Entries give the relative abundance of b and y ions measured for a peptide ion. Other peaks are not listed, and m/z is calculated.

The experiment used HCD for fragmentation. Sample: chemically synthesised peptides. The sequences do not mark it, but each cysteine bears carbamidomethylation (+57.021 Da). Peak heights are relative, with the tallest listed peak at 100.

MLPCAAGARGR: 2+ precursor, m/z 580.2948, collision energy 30
  [175.119, 4] y1
  [232.140, 2] y2
  [245.132, 5] b2
  [458.233, 100] y9++
  [514.775, 9] y10++
  [516.300, 2] y5
  [587.337, 1] y6
  [658.374, 2] y7
  [818.405, 2] y8
  [915.458, 13] y9
  [985.471, 1] b10

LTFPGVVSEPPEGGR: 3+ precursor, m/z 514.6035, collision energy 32
  [175.119, 11] y1
  [215.139, 29] b2
  [258.132, 11] y5++
  [289.162, 14] y3
  [306.659, 93] y6++
  [418.204, 9] y4
  [515.257, 74] y5
  [542.275, 7] y11++
  [590.801, 33] y12++
  [612.310, 100] y6
  [664.336, 18] y13++
  [828.385, 20] y8
  [927.453, 34] y9
  [1083.543, 17] y11
  [1180.596, 7] y12

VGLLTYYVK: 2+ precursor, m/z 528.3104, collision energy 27
  [147.113, 10] y1
  [157.097, 26] b2
  [246.181, 8] y2
  [270.181, 51] b3
  [337.181, 1] y5++
  [383.265, 5] b4
  [393.723, 3] y6++
  [409.245, 12] y3
  [450.265, 7] y7++
  [478.776, 1] y8++
  [484.313, 1] b5
  [572.308, 20] y4
  [647.376, 1] b6
  [673.356, 98] y5
  [786.440, 96] y6
  [810.440, 2] b7
  [899.524, 33] y7
  [909.508, 1] b8
  [956.545, 100] y8

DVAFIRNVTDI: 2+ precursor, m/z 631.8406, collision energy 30
  [132.102, 24] y1
  [215.103, 100] b2
  [247.129, 53] y2
  [286.140, 64] b3
  [348.177, 16] y3
  [408.722, 1] b7++
  [433.208, 16] b4
  [458.256, 3] b8++
  [508.780, 5] b9++
  [546.292, 2] b5
  [702.393, 9] b6
  [717.389, 33] y6
  [816.436, 14] b7
  [830.473, 49] y7
  [915.505, 35] b8
  [977.541, 59] y8
  [1016.552, 40] b9
  [1048.579, 85] y9
  [1131.579, 34] b10

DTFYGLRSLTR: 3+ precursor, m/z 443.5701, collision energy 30
  [175.119, 7] y1
  [217.082, 7] b2
  [276.167, 1] y2
  [316.696, 1] y5++
  [364.150, 1] b3
  [373.238, 1] y6++
  [389.251, 1] y3
  [401.748, 30] y7++
  [476.283, 4] y4
  [483.280, 69] y8++
  [556.814, 100] y9++
  [607.338, 5] y10++

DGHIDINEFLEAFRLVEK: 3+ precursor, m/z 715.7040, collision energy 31
  [147.113, 24] y1
  [173.056, 1] b2
  [276.155, 20] y2
  [310.115, 100] b3
  [322.708, 1] y5++
  [326.158, 1] b6++
  [375.224, 5] y3
  [383.180, 4] b7++
  [396.242, 1] y6++
  [423.199, 22] b4
  [431.761, 8] y7++
  [447.701, 13] b8++
  [488.308, 4] y4
  [496.282, 7] y8++
  [521.235, 5] b9++
  [538.226, 16] b5
  [552.824, 8] y9++
  [577.777, 2] b10++
  [626.358, 7] y10++
  [642.299, 1] b11++
  [644.409, 4] y5
  [651.310, 12] b6
  [677.817, 1] b12++
  [690.880, 3] y11++
  [747.901, 7] y12++
  [765.353, 8] b7
  [791.477, 9] y6
  [804.443, 7] y13++
  [829.402, 4] b14++
  [861.957, 28] y14++
  [885.944, 6] b15++
  [894.395, 22] b8
  [918.499, 23] y15++
  [935.478, 5] b16++
  [987.028, 1] y16++
  [991.557, 21] y8
  [1000.000, 5] b17++
  [1041.464, 11] b9
  [1104.641, 11] y9
  [1154.548, 2] b10
  [1251.710, 3] y10
  [1283.590, 1] b11
  [1354.627, 1] b12
  [1380.752, 1] y11

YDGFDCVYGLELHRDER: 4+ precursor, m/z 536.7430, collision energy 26
  [175.119, 1] y1
  [279.098, 5] b2
  [304.162, 14] y2
  [336.119, 1] b3
  [356.525, 1] y8+++
  [356.678, 1] y5++
  [375.532, 2] y9+++
  [413.220, 2] y6++
  [429.886, 14] y10+++
  [462.909, 1] y11+++
  [477.741, 4] y7++
  [483.187, 1] b4
  [516.253, 1] y12+++
  [534.283, 6] y8++
  [554.595, 1] y13+++
  [562.794, 57] y9++
  [598.214, 5] b5
  [603.618, 1] y14+++
  [622.625, 4] y15+++
  [644.326, 100] y10++
  [660.967, 2] y16+++
  [693.860, 11] y11++
  [712.349, 1] y5
  [758.245, 12] b6
  [773.875, 4] y12++
  [831.389, 8] y13++
  [857.313, 6] b7

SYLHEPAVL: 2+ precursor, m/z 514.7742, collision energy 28
  [132.102, 53] y1
  [231.170, 16] y2
  [251.103, 2] b2
  [302.207, 1] y3
  [315.648, 1] b5++
  [364.174, 2] b6++
  [399.260, 2] y4
  [399.693, 6] b7++
  [449.227, 4] b8++
  [501.246, 14] b4
  [528.303, 1] y5
  [630.288, 59] b5
  [665.362, 1] y6
  [727.341, 5] b6
  [778.446, 3] y7
  [798.378, 100] b7
  [897.446, 45] b8